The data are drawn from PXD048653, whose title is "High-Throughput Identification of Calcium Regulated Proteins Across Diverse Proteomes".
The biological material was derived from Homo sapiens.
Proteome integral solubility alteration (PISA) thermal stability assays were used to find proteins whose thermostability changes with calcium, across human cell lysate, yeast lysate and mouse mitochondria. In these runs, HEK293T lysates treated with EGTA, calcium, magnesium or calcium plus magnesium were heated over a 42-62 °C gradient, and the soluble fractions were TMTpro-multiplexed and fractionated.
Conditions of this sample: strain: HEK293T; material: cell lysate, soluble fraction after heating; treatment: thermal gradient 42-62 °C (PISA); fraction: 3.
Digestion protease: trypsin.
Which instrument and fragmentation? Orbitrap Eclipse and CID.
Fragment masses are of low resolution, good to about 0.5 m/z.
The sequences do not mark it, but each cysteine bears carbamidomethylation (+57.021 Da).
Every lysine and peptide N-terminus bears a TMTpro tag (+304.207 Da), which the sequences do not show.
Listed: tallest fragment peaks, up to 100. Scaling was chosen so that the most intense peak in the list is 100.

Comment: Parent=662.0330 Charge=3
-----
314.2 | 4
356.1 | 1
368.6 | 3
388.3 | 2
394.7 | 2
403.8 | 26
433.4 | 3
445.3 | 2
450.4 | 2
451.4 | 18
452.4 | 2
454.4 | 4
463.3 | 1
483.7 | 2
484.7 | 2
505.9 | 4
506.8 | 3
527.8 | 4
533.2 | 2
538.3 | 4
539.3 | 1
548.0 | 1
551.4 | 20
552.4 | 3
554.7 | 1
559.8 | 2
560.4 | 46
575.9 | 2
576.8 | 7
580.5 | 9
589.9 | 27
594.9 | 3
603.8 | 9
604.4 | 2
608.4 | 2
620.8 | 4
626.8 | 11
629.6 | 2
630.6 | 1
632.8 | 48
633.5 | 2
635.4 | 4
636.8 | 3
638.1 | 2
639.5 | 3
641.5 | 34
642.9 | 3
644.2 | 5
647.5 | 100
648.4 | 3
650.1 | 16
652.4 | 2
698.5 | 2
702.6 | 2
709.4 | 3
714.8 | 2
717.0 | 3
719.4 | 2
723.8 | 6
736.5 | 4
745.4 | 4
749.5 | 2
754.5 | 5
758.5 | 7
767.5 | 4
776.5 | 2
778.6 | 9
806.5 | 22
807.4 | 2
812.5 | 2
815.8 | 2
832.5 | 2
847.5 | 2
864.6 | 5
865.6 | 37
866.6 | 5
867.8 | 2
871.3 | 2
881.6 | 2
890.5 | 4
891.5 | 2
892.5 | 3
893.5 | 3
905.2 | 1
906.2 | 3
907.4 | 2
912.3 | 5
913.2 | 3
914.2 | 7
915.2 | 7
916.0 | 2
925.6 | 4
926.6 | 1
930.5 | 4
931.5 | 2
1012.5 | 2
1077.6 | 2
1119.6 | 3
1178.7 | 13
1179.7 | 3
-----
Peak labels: y(1) 451.4; y(3) 709.4; y(4) 806.5; y(4)++ 403.8; y(7) 1119.6; y(7)++ 560.4; y(8)++ 603.8; b(2) 551.4; b(5) 778.6; b(6) 865.6; b(9) 1178.7; b(9)++ 589.9; y(5)-NH3 890.5; b(4)-H2O 647.5; y(2) or a(3) 580.5; b(2) 13C 552.4; b(4)-H2O 13C 648.4; y(4) 13C 807.4; b(6) 13C 866.6; y(5)-NH3 13C 891.5; b(9) 13C 1179.7
Proposed peptide: FVGGLSPDTPEEK [99%]
Elemental formula: C77[13C]14H144N16[15N]4O28
Calculated mass: 1983.0810 Da
Mass error: -1.9 ppm
Bonds covered: 6 of 12
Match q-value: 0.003
Precursor neutral mass: 1983.077 Da
Residues whose order the peaks leave open: F1-V2, G3-L5, P7-T9